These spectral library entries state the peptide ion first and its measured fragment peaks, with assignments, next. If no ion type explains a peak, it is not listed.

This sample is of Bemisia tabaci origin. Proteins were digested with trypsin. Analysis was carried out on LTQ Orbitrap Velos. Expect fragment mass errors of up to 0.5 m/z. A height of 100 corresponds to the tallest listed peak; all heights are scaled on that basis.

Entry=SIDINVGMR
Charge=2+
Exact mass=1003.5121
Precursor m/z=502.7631
173.12 ... 16 <a2>
201.17 ... 14 <b2>
493.57 ... 61 <parent-18(2+)>
576.17 ... 35 <y5>
642.41 ... 10 <b6>
689.34 ... 14 <y6>
804.37 ... 100 <y7>
Certainty: high, 99%

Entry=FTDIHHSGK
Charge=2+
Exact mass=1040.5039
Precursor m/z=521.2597
221.15 ... 4 <a2>
249.17 ... 3 <b2>
291.32 ... 6 <y3>
364.44 ... 8 <b3>
397.65 ... 12 <y7(2+)>
428.43 ... 10 <y4>
447.99 ... 13 <y8(2+)>
449.34 ... 5 <a4>
512.41 ... 100 <parent-18(2+)>
547.22 ... 4 <y5-18>
565.24 ... 12 <y5>
566.22 ... 4 <y5 13C>
614.27 ... 8 <b5>
678.31 ... 8 <y6>
679.37 ... 3 <y6 13C>
751.37 ... 6 <b6>
775.34 ... 3 <y7-18>
793.34 ... 17 <y7>
794.34 ... 6 <y7 13C>
895.35 ... 3 <b8>
Certainty: high, 99%

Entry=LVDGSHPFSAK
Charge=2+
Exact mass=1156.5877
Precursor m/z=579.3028
185.13 ... 10 <a2>
213.14 ... 9 <b2>
416.03 ... 19 <y8(2+)>
473.38 ... 100 <y9(2+)>
513.89 ... 3 <y10-18(2+)>
522.90 ... 33 <y10(2+)>
531.16 ... 3 <y5-18>
549.26 ... 48 <y5>
550.24 ... 12 <y5 13C>
570.33 ... 73 <parent-18(2+)>
591.25 ... 6 <b6-18>
609.24 ... 22 <b6>
610.26 ... 5 <b6 13C>
668.30 ... 5 <y6-18>
686.28 ... 18 <y6>
687.36 ... 4 <y6 13C>
773.33 ... 8 <y7>
830.36 ... 26 <y8>
831.32 ... 11 <y8 13C>
853.33 ... 5 <b8>
927.37 ... 7 <y9-18>
940.36 ... 4 <b9>
945.33 ... 88 <y9>
946.30 ... 38 <y9 13C>
993.37 ... 3 <b10-18>
Certainty: high, 99%